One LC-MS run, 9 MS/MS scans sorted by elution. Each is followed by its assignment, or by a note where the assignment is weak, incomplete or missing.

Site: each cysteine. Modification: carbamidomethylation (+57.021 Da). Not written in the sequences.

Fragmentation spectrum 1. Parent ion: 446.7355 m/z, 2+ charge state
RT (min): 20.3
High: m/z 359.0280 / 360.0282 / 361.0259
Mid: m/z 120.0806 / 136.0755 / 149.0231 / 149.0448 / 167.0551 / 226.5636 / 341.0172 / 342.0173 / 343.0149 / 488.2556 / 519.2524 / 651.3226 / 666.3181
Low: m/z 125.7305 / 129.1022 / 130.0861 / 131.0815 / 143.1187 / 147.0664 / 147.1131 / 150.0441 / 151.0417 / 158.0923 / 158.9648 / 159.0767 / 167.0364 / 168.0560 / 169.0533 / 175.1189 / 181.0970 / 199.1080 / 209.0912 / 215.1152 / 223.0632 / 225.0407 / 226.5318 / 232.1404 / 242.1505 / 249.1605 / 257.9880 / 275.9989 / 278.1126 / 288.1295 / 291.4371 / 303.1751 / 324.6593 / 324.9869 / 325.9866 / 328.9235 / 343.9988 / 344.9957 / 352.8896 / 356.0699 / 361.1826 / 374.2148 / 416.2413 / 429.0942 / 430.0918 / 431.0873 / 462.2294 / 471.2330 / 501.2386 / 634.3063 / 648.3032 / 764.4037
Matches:
  AGLYNAAGR	99%
Marked peaks: 175.1189 -> y1; 232.1404 -> y2; 303.1751 -> y3; 374.2148 -> y4; 488.2556 -> y5; 651.3226 -> y6; 764.4037 -> y7; 242.1505 -> b3; 519.2524 -> b5; 158.0923 -> y1-NH3; 215.1152 -> y2-NH3; 471.2330 -> y5-NH3; 501.2386 -> b5-H2O; 136.0755 -> imm. Y

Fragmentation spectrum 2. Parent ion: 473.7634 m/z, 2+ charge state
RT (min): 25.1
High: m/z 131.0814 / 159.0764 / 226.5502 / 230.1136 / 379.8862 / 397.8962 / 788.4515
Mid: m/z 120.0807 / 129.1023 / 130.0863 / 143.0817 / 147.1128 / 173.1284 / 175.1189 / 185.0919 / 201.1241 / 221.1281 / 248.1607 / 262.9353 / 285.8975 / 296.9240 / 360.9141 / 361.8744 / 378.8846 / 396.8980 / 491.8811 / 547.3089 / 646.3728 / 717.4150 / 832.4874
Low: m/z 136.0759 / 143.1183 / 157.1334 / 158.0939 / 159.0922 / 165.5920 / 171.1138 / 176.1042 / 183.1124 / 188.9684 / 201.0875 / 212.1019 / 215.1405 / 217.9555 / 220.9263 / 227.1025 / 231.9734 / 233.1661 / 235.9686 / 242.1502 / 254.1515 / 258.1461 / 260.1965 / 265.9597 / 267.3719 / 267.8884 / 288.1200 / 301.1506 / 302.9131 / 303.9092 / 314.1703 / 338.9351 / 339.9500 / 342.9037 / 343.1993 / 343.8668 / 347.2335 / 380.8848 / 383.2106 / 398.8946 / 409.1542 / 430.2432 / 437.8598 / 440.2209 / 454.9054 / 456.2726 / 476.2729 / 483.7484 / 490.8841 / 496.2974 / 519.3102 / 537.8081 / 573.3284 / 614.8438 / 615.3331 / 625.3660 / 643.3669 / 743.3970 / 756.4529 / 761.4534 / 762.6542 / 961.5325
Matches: none found

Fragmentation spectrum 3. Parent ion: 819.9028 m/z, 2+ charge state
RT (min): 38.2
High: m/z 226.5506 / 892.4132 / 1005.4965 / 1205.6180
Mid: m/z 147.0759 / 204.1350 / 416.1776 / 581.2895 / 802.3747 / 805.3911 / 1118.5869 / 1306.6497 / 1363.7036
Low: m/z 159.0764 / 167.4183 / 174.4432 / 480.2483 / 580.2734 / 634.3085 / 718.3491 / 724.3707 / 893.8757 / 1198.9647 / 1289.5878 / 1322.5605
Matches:
  SSTGTSLISSHTFEGK	99%
Marked peaks: 204.1350 -> y2; 480.2483 -> y4; 581.2895 -> y5; 718.3491 -> y6; 805.3911 -> y7; 892.4132 -> y8; 1005.4965 -> y9; 1118.5869 -> y10; 1205.6180 -> y11; 1363.7036 -> y13; 634.3085 -> b7; 580.2734 -> b12 2+; 1306.6497 -> b13; 724.3707 -> y14-NH3 2+; 416.1776 -> b5-H2O; 147.0759 -> a2; 159.0764 -> TG internal

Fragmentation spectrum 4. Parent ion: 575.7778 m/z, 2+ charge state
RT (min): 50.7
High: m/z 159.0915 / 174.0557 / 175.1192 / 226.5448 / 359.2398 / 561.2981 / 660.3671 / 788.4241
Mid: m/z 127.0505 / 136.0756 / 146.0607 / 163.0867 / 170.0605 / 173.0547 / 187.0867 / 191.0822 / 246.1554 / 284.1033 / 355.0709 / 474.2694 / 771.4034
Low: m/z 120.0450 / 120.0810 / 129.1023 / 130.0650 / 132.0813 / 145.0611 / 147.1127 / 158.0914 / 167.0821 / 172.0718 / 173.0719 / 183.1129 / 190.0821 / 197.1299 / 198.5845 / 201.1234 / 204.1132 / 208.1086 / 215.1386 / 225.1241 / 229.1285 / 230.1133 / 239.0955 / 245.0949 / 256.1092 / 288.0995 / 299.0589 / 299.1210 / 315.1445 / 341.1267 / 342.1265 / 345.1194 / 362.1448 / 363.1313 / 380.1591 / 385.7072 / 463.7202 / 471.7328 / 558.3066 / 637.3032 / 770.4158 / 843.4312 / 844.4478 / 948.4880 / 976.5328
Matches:
  GDWMVSEVAR picked at isotope +1	90%
Marked peaks: 175.1192 -> y1; 246.1554 -> y2; 474.2694 -> y4; 561.2981 -> y5; 660.3671 -> y6; 173.0547 -> b2; 158.0914 -> y1-NH3; 229.1285 -> y2-NH3; 341.1267 -> b3-H2O; 145.0611 -> a2; 159.0915 -> imm. W

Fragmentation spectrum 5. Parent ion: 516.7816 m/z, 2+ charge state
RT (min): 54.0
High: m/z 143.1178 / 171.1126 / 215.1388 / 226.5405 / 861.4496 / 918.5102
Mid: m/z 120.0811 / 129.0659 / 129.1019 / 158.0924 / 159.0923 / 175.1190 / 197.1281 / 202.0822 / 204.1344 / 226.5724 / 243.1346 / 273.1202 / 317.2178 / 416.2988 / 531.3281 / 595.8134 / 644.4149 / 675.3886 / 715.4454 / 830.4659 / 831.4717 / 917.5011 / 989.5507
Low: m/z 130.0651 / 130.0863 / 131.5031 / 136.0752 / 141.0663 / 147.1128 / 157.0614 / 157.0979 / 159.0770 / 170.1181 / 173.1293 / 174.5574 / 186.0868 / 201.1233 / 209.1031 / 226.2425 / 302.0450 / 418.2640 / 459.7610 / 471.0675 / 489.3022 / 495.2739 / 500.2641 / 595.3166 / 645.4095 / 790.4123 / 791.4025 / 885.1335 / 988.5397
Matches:
  AVADWATLGK picked at isotope +1	99%
Marked peaks: 147.1128 -> y1; 204.1344 -> y2; 317.2178 -> y3; 418.2640 -> y4; 489.3022 -> y5; 675.3886 -> y6; 790.4123 -> y7; 861.4496 -> y8; 171.1126 -> b2; 129.1019 -> y1-H2O; 130.0863 -> y1-NH3; 143.1178 -> a2; 159.0923 -> imm. W

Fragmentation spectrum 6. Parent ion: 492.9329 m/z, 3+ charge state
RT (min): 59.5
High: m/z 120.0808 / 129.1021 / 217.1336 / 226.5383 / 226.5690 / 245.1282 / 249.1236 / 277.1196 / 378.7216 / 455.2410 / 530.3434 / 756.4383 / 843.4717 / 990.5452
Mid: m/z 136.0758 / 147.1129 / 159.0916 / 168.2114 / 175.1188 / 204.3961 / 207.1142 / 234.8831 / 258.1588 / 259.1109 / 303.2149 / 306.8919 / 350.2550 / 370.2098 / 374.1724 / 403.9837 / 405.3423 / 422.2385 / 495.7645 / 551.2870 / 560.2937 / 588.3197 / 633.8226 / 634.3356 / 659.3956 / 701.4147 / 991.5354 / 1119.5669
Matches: unknown

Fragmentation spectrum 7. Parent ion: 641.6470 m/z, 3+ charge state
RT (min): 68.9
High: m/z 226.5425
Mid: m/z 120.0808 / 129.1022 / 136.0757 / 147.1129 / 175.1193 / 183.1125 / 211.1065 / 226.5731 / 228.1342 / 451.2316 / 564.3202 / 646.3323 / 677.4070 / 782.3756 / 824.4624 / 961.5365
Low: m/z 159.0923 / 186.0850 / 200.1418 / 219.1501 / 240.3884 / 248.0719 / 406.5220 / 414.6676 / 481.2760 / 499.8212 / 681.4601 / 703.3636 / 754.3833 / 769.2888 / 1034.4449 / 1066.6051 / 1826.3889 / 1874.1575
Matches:
  LNMGTDGSGQHFLIFER picked at isotope +1	99%
Marked peaks: 175.1193 -> y1; 451.2316 -> y3; 564.3202 -> y4; 677.4070 -> y5; 824.4624 -> y6; 961.5365 -> y7; 782.3756 -> y14 2+; 228.1342 -> b2; 211.1065 -> b2-NH3; 200.1418 -> a2; 120.0808 -> imm. F

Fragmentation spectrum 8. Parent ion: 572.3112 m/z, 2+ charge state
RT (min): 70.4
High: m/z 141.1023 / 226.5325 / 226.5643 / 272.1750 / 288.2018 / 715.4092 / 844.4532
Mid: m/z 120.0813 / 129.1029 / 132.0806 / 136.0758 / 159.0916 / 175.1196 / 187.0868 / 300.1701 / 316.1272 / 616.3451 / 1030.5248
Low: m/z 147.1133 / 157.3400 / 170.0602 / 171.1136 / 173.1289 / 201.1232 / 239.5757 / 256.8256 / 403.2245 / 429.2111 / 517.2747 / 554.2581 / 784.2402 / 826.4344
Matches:
  LWEVVNN[Deamidated]LR	98%
Marked peaks: 175.1196 -> y1; 288.2018 -> y2; 403.2245 -> y3; 517.2747 -> y4; 616.3451 -> y5; 715.4092 -> y6; 844.4532 -> y7; 1030.5248 -> y8; 300.1701 -> b2; 429.2111 -> b3; 826.4344 -> y7-H2O; 272.1750 -> a2; 316.1272 -> WE internal; 159.0916 -> imm. W

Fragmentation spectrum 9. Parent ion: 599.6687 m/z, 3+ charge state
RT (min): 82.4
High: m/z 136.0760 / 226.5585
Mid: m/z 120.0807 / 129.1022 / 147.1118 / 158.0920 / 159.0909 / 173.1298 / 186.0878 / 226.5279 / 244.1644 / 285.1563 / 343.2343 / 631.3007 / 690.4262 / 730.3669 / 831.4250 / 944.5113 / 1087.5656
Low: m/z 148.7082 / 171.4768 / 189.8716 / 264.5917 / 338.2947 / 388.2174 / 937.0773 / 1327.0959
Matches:
  NAVVLAAAAATLVDQGSPK picked at isotope +1	90%
Marked peaks: 147.1118 -> y1; 244.1644 -> y2; 388.2174 -> y4; 631.3007 -> y6; 730.3669 -> y7; 944.5113 -> y9; 186.0878 -> b2; 285.1563 -> b3; 129.1022 -> y1-H2O; 158.0920 -> a2

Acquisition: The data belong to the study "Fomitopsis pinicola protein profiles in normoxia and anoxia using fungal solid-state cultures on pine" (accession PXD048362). Sample source (organism): Fomitopsis pinicola. Protease used: trypsin. For these measurements the instrument was Orbitrap Exploris 480.